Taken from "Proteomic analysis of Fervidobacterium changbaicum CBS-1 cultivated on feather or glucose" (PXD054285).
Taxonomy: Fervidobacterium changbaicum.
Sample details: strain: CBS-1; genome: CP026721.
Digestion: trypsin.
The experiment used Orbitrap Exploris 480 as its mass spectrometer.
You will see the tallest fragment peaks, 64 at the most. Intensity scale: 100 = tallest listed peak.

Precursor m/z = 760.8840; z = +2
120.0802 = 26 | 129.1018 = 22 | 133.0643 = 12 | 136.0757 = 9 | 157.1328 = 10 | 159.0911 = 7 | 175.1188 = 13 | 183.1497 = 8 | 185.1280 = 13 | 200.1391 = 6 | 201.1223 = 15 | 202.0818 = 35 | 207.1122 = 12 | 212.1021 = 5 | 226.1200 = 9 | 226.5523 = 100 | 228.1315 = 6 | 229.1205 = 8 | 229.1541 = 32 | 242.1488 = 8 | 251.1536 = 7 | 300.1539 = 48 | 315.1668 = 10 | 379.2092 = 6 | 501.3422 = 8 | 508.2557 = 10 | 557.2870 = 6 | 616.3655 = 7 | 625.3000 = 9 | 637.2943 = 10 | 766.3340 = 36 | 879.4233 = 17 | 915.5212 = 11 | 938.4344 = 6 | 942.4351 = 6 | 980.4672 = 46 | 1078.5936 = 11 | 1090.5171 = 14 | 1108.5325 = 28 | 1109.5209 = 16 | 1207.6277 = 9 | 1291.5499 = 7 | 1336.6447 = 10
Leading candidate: LADLQTIEEEFGR
Conf.: 99%
PTMs: none; Molecular formula: C66H105N17O24; Monoisotopic mass: 1519.7518 Da; Bond coverage: 10 of 12; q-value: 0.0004; Source protein: Ornithine carbamoyltransferase (argF, A0ABX5QQI8); Specificity: one end was not made by the enzyme
Fragment assignments: 120.0802 (imm(F)), 157.1328 (a2), 175.1188 (y1), 185.1280 (b2), 201.1223 (int DL-CO), 229.1205 (int DL), 242.1488 (int LQ), 300.1539 (b3), 379.2092 (y3), 508.2557 (y4), 637.2943 (y5), 766.3340 (y6), 879.4233 (y7), 980.4672 (y8), 1090.5171 (y9-H2O), 1108.5325 (y9), 1336.6447 (y11)